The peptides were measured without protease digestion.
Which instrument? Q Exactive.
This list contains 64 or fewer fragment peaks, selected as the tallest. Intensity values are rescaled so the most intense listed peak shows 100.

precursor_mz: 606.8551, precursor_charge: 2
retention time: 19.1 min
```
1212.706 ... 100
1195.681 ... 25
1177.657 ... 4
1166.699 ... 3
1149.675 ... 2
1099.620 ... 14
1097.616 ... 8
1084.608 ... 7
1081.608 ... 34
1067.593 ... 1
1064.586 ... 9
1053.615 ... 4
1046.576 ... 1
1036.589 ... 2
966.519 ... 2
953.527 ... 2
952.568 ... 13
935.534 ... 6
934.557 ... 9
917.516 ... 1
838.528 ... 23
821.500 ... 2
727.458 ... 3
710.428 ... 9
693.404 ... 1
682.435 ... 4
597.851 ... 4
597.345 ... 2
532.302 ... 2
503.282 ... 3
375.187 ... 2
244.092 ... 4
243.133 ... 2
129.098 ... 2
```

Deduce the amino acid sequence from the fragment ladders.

Precursor: m/z 606.8551; charge: 2+; neutral mass: 1211.696 Da.

The y series is read from the C-terminus and starts from water plus a proton (19.018):
y ion 375.187: +356.169 = an unassigned stretch
y ion 503.282: +128.095 = K
y ion 1084.608: +581.326 = an unassigned stretch
Remainder from the last y ion to MH+: 128.09 = K

b series, read from the N-terminus, starting from a proton (1.007):
b ion 597.345: +596.338 = an unassigned stretch
b ion 710.428: +113.083 = L/I
b ion 838.528: +128.100 = K
b ion 952.568: +114.040 = N
b ion 1081.608: +129.040 = E
MH+ less water exceeds the last b ion by 113.08, corresponding to L/I

b 597.345 plus y 1084.608 differs from the neutral mass plus two protons by 468.24 = an unassigned stretch

What the steps support is K[gap 468.24]LKNEL; they leave the rest open. Each L may be isoleucine.

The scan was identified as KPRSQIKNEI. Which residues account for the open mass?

468.24 = PRSQ (calculated 468.244)
Total: 1211.699 Da calculated, 1211.696 Da from the precursor.

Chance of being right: 0.99
Assigned peaks: 375.187 [y3] | 503.282 [y4] | 1084.608 [y9] | 597.345 [b5] | 710.428 [b6] | 838.528 [b7] | 952.568 [b8] | 1081.608 [b9] | 243.133 [y2-H2O] | 693.404 [b6-NH3] | 821.500 [b7-NH3] | 934.557 [b8-H2O] | 935.534 [b8-NH3] | 1064.586 [b9-NH3] | 532.302 [b9-H2O^2] | 682.435 [a6] | 1053.615 [a9] | 597.851 [precursor-H2O^2] | 1212.706 [precursor] | 244.092 [NE internal]